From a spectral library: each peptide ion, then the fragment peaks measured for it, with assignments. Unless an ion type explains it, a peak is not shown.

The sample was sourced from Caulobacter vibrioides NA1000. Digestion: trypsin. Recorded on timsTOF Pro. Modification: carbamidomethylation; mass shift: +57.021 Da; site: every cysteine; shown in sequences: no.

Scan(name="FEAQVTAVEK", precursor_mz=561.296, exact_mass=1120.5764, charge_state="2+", x=[249.121, 276.154, 277.117, 375.224, 446.264, 476.217, 547.307, 646.376, 757.406, 774.435, 845.471, 974.517], abundance=[1841, 893, 3025, 1091, 431, 629, 5156, 4355, 578, 4511, 9999, 2788], annotation=["a2", "y2", "b2", "y3", "y4", "b4", "y5", "y6", "y7-17", "y7", "y8", "y9"])
Certainty: almost certain

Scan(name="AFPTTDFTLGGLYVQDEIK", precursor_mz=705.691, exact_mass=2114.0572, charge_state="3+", x=[260.193, 366.201, 415.185, 504.265, 561.295, 632.323, 731.394, 894.461, 1007.540, 1064.557, 1121.578, 1384.683, 1896.961], abundance=[1239, 988, 1416, 3112, 914, 1180, 6240, 9999, 1165, 1520, 4660, 1564, 5307], annotation=["y2", "y6^2", "internal-PTTD", "y4", "y10^2", "y5", "y6", "y7", "y8", "y9", "y10", "b13", "y17"])
Certainty: almost certain

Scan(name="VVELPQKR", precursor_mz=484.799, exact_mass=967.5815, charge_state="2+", x=[198.125, 199.146, 226.117, 286.187, 321.208, 328.184, 342.201, 354.215, 414.247, 431.275, 511.296, 528.325, 624.386, 641.410, 752.436, 753.421, 770.451, 869.519, 968.590], abundance=[113, 150, 108, 291, 131, 1346, 128, 254, 181, 316, 1301, 8131, 282, 3744, 827, 352, 9999, 3162, 1653], annotation=["internal-PQ-28", "b2", "internal-PQ", "y2-17", "y5^2", "b3", "internal-VEL", "internal-PQK", "y3-17", "y3", "y4-17", "y4", "y5-17", "y5", "y6-18", "y6-17", "y6", "y7", "precursor"])
Certainty: almost certain

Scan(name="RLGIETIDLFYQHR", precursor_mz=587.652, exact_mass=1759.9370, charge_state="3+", x=[285.172, 300.156, 312.177, 327.215, 330.166, 375.690, 412.305, 423.210, 432.229, 440.236, 440.296, 459.207, 541.347, 546.286, 569.339, 596.806, 603.299, 652.376, 670.386, 733.337, 750.365, 783.465, 863.450, 898.500, 978.482, 993.567, 1011.581, 1158.634, 1760.938], abundance=[227, 296, 371, 307, 481, 729, 675, 309, 225, 2154, 1048, 296, 910, 261, 5356, 271, 9999, 2236, 7582, 736, 5263, 1074, 1005, 5258, 5278, 383, 1045, 227, 3752], annotation=["b5^2", "internal-GIE", "y2", "b3", "internal-TID", "y5^2", "a4", "y3-17", "y6^2", "y3", "b4", "internal-ETID", "a5", "y8^2", "b5", "y9^2", "y4", "b6-18", "b6", "y5-17", "y5", "b7", "y6", "b8", "y7", "b9-18", "b9", "b10", "precursor"])
Certainty: almost certain